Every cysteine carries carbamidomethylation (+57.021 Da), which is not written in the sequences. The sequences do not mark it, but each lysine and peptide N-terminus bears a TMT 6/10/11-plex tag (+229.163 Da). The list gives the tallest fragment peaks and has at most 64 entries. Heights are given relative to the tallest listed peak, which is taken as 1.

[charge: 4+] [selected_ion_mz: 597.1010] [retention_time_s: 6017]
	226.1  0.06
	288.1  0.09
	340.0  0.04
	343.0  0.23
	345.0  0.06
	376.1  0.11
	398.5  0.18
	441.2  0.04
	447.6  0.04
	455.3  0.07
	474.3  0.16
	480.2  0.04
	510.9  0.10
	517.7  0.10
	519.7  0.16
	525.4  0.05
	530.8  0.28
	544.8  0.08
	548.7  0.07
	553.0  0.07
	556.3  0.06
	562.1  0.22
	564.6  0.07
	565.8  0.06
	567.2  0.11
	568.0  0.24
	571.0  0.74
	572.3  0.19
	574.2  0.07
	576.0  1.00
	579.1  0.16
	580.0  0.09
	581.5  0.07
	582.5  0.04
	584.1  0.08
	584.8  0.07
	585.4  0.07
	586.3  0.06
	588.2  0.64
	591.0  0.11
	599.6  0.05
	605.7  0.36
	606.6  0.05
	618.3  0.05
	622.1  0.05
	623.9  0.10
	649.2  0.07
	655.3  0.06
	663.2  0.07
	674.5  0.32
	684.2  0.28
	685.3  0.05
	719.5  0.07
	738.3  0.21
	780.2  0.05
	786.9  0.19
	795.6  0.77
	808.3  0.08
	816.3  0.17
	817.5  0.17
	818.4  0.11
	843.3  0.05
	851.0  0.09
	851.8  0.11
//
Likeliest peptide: LVEPQNQTLLHAQPIVSIR
Certainty: almost certain
Lower-ranked matches: -
Elemental formula: C104[13C]4H182N29[15N]O30
Monoisotopic mass: 2384.3743 Da
Cleavages seen: 11 of 18
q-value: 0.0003
Source protein: Amyloid beta precursor protein binding family B member 1 (Apbb1, Q9QXJ1)
Taxon: Mus musculus
Peak labels:
| m/z | ion |
|---|---|
| 288.1 | y2 |
| 474.3 | y4 |
| 684.2 | y6 |
| 510.9 | y9++ |
| 567.2 | y10++ |
| 623.9 | y11++ |
| 674.5 | y12++ |
| 738.3 | y13++ |
| 795.6 | y14++ |
| 530.8 | y14+++ |
| 605.7 | y16+++ |
| 343.0 | b1 |
| 571.0 | b3 |
| 851.8 | b13++ |
| 685.3 | y6 isotope |

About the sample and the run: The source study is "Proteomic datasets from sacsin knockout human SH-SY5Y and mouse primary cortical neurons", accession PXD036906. The sample was sourced from Mus musculus. Protein digestion was performed with trypsin. Fragmentation technique: CID. Fragment masses are of low resolution, good to about 0.5 m/z.